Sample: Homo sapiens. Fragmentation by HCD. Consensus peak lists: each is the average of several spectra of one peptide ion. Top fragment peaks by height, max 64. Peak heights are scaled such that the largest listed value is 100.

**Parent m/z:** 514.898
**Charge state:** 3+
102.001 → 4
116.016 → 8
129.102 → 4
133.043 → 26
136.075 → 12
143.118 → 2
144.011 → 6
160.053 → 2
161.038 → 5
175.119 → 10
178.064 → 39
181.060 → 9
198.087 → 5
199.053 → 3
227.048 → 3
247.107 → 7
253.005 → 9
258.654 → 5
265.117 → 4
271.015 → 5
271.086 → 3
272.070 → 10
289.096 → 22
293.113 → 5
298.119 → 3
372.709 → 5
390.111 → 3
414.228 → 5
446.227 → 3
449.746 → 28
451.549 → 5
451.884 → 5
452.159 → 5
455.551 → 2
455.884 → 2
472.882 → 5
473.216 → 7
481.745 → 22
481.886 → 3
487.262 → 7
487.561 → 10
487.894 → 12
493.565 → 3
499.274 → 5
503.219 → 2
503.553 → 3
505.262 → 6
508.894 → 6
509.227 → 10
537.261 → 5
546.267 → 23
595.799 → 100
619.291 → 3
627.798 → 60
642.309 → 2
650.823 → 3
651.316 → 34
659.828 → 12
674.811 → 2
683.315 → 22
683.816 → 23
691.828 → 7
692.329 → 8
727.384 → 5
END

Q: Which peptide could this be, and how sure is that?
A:
1. C[Carbamidomethyl]QYEAM[Oxidation]VEANRR - high

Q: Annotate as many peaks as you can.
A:
  133.043 a1
  136.075 imm(Y)
  175.119 y1
  247.107 int M[Oxidation]V
  258.654 y4^2
  265.117 int YE-CO
  271.086 b2-H2O
  272.070 b2-NH3
  289.096 b2
  293.113 int YE
  372.709 y6^2
  414.228 y7-CH4SO^2
  446.227 y7^2
  449.746 y8-CH4SO^2
  452.159 b3
  481.745 y8^2
  493.565 prec-CH4SO^3
  499.274 y4-NH3
  508.894 prec-H2O^3
  509.227 prec-NH3^3
  537.261 y9-H2O^2
  546.267 y9^2
  595.799 y10-CH4SO^2
  619.291 y10-NH3^2
  627.798 y10^2
  659.828 y11-CH4SO^2
  683.315 y11-NH3^2
  683.816 y11-NH3^2+i
  691.828 y11^2
  692.329 y11^2+i
  727.384 y6-NH3

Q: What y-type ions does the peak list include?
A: y1, y4, y6, y7, y8, y9, y10 and y11.

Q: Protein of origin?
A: Keratin, type I cuticular Ha2 (KRT32, Q14532), residues 270 to 281.

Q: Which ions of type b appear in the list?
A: b2 and b3.